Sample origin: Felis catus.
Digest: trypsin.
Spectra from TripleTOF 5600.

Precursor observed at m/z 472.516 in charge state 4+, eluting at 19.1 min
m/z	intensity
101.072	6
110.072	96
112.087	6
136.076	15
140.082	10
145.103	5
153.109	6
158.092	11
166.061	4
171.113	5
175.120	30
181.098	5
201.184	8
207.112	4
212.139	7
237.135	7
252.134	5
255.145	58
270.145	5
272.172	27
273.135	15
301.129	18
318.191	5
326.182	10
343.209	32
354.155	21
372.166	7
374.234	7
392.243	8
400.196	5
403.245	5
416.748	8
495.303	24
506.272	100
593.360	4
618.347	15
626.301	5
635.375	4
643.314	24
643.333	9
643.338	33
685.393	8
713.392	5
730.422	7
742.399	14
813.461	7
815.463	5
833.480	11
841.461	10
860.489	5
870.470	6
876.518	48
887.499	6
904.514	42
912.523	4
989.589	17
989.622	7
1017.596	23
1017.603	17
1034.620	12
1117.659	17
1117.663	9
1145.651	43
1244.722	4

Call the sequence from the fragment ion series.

Precursor record: m/z 472.516 | charge 4+ | neutral mass 1886.035 Da.

We read the y series from the C-terminus, starting from water plus a proton (19.018):
y1 175.120: +156.102 = R
y2 272.172: +97.052 = P
y3 343.209: +71.037 = A
y4 506.272: +163.063 = Y
y5 643.333: +137.061 = H
y6 742.399: +99.066 = V
y7 870.470: +128.071 = Q
Remainder from the last y ion to MH+: 1016.57 = a stretch that the mass alone does not identify

b fragments, read from the N-terminus, starting with one proton (1.007):
b1 392.243: +391.236 = S with the terminal +304.21
b3 635.375: +243.132 = a gap (could be R + S, in either order)
b5 833.480: +198.105 = a gap (could be P + T, in either order)
b6 904.514: +71.034 = A
b7 1017.603: +113.089 = L/I
b8 1145.651: +128.048 = Q
b9 1244.722: +99.071 = V

Combined: (itraq8)-S<243.132><198.105>ALQVHYAPR. These steps give only the mass of each gap. L = Leu or Ile.

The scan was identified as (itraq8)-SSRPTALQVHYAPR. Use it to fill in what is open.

- SR: calculated 243.133, observed 243.132
- PT: calculated 198.100, observed 198.105
The peptide's calculated mass is 1886.043 Da.

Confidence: confident, 99%
Peak labels: 506.272 [y4]; 110.072 [immonium H]; 255.145 [y2-NH3]; 876.518 [a6]; 1145.651 [b8]; 904.514 [b6]; 343.209 [y3]; 175.120 [y1]; 272.172 [y2]; 301.129 [int HY]; 1017.603 [b7]; 136.076 [immonium Y]; 273.135 [int HY-CO]; 618.347 [b3-NH3]; 742.399 [y6]; 158.092 [y1-NH3]; 833.480 [b5]; 326.182 [y3-NH3]; 1117.663 [a8]; 643.333 [y5]; 392.243 [b1]; 372.166 [int HYA]; 237.135 [int VH]; 112.087 [immonium R-NH3]; 870.470 [y7]; 101.072 [immonium Q]; 887.499 [b6-NH3]; 270.145 [int PTA]; 252.134 [int PTA-H2O]; 400.196 [int VHY]; 318.191 [b3²⁺]; 815.463 [b5-H2O]; 626.301 [y5-NH3]; 635.375 [b3]; 1244.722 [b9]